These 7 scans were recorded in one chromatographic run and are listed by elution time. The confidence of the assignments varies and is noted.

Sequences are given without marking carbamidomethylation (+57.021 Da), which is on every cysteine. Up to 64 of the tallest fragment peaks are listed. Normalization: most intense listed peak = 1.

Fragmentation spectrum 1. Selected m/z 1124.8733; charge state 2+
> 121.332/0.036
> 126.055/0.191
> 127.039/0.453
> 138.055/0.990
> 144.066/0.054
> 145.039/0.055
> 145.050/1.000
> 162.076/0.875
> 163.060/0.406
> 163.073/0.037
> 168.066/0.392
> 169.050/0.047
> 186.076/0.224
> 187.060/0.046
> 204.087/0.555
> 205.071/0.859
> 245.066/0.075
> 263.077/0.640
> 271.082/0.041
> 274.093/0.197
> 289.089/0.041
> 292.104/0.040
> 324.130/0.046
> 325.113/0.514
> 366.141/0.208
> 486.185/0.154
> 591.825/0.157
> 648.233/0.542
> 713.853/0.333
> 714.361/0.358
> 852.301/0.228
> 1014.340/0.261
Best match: not identified

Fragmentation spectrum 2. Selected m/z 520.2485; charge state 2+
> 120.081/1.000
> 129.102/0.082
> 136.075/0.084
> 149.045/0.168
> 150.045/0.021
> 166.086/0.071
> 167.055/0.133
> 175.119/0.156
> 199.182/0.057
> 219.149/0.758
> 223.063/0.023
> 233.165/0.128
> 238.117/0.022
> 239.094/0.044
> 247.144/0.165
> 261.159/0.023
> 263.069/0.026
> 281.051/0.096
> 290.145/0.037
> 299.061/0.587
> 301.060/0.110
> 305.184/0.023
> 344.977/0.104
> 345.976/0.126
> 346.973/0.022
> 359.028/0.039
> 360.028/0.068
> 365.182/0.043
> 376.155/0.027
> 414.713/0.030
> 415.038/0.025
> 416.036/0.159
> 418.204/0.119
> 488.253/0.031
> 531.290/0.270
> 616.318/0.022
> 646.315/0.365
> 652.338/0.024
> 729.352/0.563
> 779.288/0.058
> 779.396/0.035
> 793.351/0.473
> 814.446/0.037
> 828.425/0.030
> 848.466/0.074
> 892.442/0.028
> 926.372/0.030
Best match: unassigned

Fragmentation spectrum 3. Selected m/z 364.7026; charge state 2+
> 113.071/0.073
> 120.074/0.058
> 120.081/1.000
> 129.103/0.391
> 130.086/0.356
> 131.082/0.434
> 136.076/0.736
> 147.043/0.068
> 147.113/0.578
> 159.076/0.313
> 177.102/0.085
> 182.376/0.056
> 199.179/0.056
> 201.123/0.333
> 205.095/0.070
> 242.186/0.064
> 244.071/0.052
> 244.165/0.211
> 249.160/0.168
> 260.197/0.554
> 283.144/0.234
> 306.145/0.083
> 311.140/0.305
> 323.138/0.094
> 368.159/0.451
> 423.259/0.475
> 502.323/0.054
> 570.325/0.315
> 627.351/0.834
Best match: unidentified

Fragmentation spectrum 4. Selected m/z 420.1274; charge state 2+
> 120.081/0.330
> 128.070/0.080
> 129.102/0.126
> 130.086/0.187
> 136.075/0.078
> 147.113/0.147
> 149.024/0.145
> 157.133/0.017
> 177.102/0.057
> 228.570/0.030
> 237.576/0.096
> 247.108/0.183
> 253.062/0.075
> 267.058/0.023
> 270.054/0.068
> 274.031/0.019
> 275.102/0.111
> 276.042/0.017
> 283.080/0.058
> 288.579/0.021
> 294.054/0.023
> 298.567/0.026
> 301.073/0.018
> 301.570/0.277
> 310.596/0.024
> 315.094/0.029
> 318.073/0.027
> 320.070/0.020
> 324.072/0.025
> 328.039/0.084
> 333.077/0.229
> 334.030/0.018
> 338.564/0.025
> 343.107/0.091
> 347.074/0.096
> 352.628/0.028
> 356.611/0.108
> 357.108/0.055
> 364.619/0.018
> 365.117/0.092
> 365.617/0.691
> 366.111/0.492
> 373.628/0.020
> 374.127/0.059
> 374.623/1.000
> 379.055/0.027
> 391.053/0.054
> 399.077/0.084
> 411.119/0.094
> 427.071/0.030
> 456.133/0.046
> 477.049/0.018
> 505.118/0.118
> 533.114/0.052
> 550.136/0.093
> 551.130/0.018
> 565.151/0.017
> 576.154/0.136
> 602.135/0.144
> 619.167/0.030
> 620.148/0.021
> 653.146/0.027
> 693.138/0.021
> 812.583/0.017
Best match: none found

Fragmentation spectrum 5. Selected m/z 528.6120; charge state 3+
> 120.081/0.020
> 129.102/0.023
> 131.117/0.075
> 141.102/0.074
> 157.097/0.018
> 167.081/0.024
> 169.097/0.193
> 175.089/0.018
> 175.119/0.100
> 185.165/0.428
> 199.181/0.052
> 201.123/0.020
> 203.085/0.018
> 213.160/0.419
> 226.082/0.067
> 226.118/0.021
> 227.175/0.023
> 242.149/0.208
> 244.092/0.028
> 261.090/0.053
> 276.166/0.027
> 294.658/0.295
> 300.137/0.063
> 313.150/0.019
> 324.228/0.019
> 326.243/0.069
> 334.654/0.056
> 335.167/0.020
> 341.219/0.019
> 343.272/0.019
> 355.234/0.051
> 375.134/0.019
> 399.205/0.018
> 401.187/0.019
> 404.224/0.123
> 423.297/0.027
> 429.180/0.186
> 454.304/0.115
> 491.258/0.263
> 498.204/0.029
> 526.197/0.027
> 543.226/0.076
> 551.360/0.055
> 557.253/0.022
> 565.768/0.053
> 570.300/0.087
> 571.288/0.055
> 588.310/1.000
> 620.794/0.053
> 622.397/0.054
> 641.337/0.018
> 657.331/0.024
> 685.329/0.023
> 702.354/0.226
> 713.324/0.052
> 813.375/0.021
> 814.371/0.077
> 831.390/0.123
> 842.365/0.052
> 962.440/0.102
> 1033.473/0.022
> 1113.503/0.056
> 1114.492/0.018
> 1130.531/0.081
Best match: VLLQPAMENPSQTR 0.99
Modified residues: none
Backbone bonds with an ion: 12 of 13
Annotated peaks:
  141.10 internal PA-CO
  169.10 internal PA
  175.09 internal AM-CO
  175.12 y1
  185.17 a2
  199.18 internal LL-CO
  203.09 internal AM
  213.16 b2
  226.08 internal EN-H2O
  226.12 internal QP
  227.18 internal LL
  242.15 internal LQ
  244.09 internal EN
  261.09 internal ME
  276.17 y2
  294.66 y5^2
  300.14 internal PAM
  313.15 internal PSQ
  326.24 b3
  355.23 internal LLQ
  375.13 internal MEN
  404.22 y3
  429.18 internal PAME
  454.30 b4
  491.26 y4
  543.23 internal PAMEN
  551.36 b5
  557.25 y10-NH3^2
  565.77 y10^2
  570.30 y5-H2O
  571.29 y5-NH3
  588.31 y5
  620.79 y11-H2O^2
  622.40 b6
  685.33 y6-NH3
  702.35 y6
  813.38 y7-H2O
  814.37 y7-NH3
  831.39 y7
  962.44 y8
  1033.47 y9
  1113.50 y10-NH3
  1130.53 y10

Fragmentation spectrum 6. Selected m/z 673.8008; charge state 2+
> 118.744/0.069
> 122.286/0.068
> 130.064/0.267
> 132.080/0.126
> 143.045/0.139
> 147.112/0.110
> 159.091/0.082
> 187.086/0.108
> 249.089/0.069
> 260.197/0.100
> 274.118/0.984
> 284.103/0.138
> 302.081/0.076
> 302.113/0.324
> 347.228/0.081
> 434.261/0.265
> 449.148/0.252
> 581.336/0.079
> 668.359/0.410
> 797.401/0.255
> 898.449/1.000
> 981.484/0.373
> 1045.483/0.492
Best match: unidentified

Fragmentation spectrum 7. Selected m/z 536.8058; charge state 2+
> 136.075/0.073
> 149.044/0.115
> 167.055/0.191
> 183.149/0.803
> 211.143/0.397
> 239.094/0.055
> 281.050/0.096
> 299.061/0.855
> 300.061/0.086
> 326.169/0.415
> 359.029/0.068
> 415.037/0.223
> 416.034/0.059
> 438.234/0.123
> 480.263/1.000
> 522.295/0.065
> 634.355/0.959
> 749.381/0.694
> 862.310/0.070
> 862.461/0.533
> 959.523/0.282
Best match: no peptide assigned

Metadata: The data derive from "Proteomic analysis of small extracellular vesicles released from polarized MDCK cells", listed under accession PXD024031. Biological source: Canis lupus familiaris. Protease for the digest: trypsin. The mass spectrometer used for acquisition was Q Exactive.